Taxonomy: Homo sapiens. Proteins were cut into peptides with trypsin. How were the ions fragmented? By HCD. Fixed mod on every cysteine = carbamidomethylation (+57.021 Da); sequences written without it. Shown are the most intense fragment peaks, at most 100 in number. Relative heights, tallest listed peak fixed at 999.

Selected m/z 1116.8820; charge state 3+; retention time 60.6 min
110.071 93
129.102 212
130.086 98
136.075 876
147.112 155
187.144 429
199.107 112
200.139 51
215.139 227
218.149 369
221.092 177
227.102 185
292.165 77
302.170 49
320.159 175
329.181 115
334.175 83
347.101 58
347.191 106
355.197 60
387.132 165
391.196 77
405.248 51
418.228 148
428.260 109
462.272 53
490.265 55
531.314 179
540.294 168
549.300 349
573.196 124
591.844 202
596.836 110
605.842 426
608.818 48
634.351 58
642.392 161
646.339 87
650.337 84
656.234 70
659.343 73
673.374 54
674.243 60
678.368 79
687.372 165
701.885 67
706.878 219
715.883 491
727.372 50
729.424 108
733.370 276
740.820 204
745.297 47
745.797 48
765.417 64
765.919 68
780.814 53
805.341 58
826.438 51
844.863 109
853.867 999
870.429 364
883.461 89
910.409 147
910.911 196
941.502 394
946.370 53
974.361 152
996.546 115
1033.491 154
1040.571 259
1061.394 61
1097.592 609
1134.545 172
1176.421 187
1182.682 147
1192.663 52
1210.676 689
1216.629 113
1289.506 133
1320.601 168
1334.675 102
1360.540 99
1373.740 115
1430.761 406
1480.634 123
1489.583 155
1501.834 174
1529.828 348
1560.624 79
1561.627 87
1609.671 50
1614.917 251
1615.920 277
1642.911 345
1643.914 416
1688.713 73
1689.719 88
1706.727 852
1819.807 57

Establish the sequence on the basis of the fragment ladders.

The precursor's neutral mass is 3347.624 Da, given m/z 1116.8820 and charge 3+.

With water plus a proton (19.018) as the starting point, the y ladder from the C-terminus reads:
y1 147.112: +128.094 = K
y2 218.149: +71.037 = A
y3 347.191: +129.042 = E
y4 418.228: +71.037 = A
y5 531.314: +113.086 = L/I
y6 646.339: +115.025 = D
y7 733.370: +87.031 = S
y8 870.429: +137.059 = H
y9 1033.491: +163.062 = Y
y10 1134.545: +101.054 = T
y12 1320.601: +186.056 = maybe A + D, or E + G; order not shown
y13 1480.634: +160.033 = C(+57.02)
y14 1609.671: +129.037 = E
y15 1706.727: +97.056 = P
y16 1819.807: +113.080 = L/I
From the final y ion to the full peptide (MH+): 1528.82 = a stretch that the mass alone does not identify

Series: b; read from: N-terminus; start: a proton (1.007):
b2 215.139: +214.132 = maybe L/I + T; order not shown
b3 302.170: +87.031 = S
b 642.392: +340.222 = a stretch that the mass alone does not identify
b 729.424: +87.032 = S
b 941.502: +212.078 = maybe D + P; order not shown
b 1040.571: +99.069 = V
b 1097.592: +57.021 = G
b 1210.676: +113.084 = L/I
b 1373.740: +163.064 = Y
b 1430.761: +57.021 = G
b 1529.828: +99.067 = V
b 1642.911: +113.083 = L/I

Together the steps give (214.132 Da)S(340.222 Da)S(212.078 Da)VGLYGVLPEC(186.056 Da)TYHSDLAEAK, with each open stretch written as its mass. Mass does not tell L from I, so L stands for either.

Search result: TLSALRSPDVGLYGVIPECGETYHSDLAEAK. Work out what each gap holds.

214.132 = TL (calculated 214.132)
340.222 = ALR (calculated 340.222)
212.078 = PD (calculated 212.080)
186.056 = GE (calculated 186.064)
Total: 3347.634 Da calculated, 3347.624 Da from the precursor.

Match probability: 99%
Peak assignments: 110.07 is Imm-H | 129.10 is y1-H2O | 130.09 is y1-NH3 | 136.08 is Imm-Y | 147.11 is y1 | 187.14 is a2 | 199.11 is PE-CO internal | 200.14 is y2-H2O | 215.14 is b2 | 218.15 is y2 | 221.09 is YG internal | 227.10 is PE internal | 302.17 is b3 | 320.16 is YGV internal | 329.18 is y3-H2O | 334.18 is GLY internal | 347.10 is ECG internal | 347.19 is y3 | 355.20 is b4-H2O | 387.13 is PEC internal | 391.20 is GLYG internal | 418.23 is y4 | 428.26 is SALR internal | 531.31 is y5 | 540.29 is b11-H2O++ | 549.30 is b11++ | 573.20 is PECGE internal | 596.84 is b12-H2O++ | 605.84 is b12++ | 642.39 is b6 | 646.34 is y6 | 674.24 is PECGET internal | 678.37 is b13-H2O++ | 687.37 is b13++ | 706.88 is b14-H2O++ | 715.88 is b14++ | 729.42 is b7 | 733.37 is y7 | 740.82 is y13++ | 765.42 is b15++ | 765.92 is b15++ isotope | 805.34 is y14++ | 844.86 is y15-H2O++ | 853.87 is y15++ | 870.43 is y8 | 910.41 is y16++ | 910.91 is y16++ isotope | 941.50 is b9 | 1033.49 is y9 | 1040.57 is b10 | 1097.59 is b11 | 1134.55 is y10 | 1182.68 is a12 | 1192.66 is b12-H2O | 1210.68 is b12 | 1320.60 is y12 | 1373.74 is b13 | 1430.76 is b14 | 1480.63 is y13 | 1501.83 is a15 | 1529.83 is b15 | 1609.67 is y14 | 1614.92 is a16 | 1615.92 is a16 isotope | 1642.91 is b16 | 1643.91 is b16 isotope | 1688.71 is y15-H2O | 1689.72 is y15-H2O isotope | 1706.73 is y15 | 1819.81 is y16